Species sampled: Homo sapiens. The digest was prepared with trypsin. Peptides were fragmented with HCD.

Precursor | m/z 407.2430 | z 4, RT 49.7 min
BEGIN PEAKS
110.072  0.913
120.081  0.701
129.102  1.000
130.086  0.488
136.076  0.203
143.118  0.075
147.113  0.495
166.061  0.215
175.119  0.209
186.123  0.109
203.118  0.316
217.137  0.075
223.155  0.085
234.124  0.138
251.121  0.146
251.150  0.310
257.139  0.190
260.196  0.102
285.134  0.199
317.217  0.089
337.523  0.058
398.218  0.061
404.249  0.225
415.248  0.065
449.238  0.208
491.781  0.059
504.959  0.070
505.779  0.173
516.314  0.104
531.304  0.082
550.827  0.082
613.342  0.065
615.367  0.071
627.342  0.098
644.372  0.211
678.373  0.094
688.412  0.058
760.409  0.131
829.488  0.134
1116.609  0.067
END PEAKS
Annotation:
- 110.072: H immonium
- 120.081: F immonium
- 129.102: y1-H2O
- 130.086: y1-NH3
- 147.113: y1
- 223.155: a2
- 251.150: b2
- 257.139: internal HF-CO
- 260.196: y2
- 285.134: internal HF
- 317.217: y3
- 337.523: b8+++
- 398.218: b3
- 404.249: y4
- 504.959: y13+++
- 505.779: b8++
- 550.827: y10++
- 688.412: y12++
Match: IHFKVNRDIVSGLK
Match confidence: secure
PTMs: none
Formula: C74H124N22O19
Calculated monoisotopic mass: 1624.9413 Da
Bond coverage: 9 of 13
Protein match: Rho GDP-dissociation inhibitor 2 (ARHGDIB, P52566)
Position in protein: 111-124
Organism: Homo sapiens
Observed mass: 1624.943 Da